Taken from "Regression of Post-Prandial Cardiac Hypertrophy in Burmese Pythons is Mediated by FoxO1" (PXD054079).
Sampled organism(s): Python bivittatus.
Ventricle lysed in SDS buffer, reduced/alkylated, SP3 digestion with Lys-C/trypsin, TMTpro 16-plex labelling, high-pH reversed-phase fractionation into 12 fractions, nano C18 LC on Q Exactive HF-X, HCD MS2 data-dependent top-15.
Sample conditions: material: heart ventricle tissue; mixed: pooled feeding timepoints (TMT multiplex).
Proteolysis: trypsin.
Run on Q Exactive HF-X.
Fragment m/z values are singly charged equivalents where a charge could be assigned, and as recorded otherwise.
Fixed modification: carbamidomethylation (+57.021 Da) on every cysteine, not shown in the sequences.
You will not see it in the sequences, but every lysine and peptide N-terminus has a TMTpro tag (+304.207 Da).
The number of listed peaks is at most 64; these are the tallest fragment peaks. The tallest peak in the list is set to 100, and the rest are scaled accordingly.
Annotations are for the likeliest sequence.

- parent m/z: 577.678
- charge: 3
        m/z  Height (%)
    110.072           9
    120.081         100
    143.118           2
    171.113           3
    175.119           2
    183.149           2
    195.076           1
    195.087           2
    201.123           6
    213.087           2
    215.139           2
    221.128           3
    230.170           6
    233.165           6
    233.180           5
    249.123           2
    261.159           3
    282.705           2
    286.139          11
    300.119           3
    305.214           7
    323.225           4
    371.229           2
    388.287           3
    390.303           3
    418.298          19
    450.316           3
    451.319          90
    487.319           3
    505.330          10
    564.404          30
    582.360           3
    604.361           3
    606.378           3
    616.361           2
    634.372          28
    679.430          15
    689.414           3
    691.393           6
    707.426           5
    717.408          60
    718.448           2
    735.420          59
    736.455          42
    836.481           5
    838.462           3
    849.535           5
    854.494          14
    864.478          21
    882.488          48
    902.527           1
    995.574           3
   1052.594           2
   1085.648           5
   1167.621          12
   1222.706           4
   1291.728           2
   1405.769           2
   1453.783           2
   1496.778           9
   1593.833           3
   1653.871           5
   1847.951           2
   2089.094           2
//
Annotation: y1 +K at 451.319 | y2 +I at 564.404 | y2²⁺ at 282.705 | y3 +D at 679.430 | y4 +G at 736.455 | y5 +L at 849.535 | b1 +L at 418.298 | b2 +S at 505.330 | b3 +E at 634.372 | b4 +T at 735.420 | b5 +F at 882.488 | b6 +L at 995.574 | b7 +G at 1052.594 | b8 +D at 1167.621 | y4-H2O at 718.448 | b2-H2O at 487.319 | b3-H2O at 616.361 | b4-H2O at 717.408 | b5-H2O at 864.478 | a1 at 390.303 | a3 at 606.378 | a4 at 707.426 | a5 at 854.494 | internal LG-CO at 143.118 | internal LG at 171.113 | internal TF-CO at 221.128 | internal FL-CO at 233.165 | internal TF at 249.123 | internal FL at 261.159 | internal LGD at 286.139 | imm F at 120.081 | tag ion at 305.214
Proposed peptide: LSETFLGDIK
Confidence: 99%
Modifications: only the fixed ones | Formula: C67[13C]14H133N13[15N]4O23 | Monoisotopic mass: 1730.0111 Da | Protein's organism: Python bivittatus | Order not fixed by the main ion series: none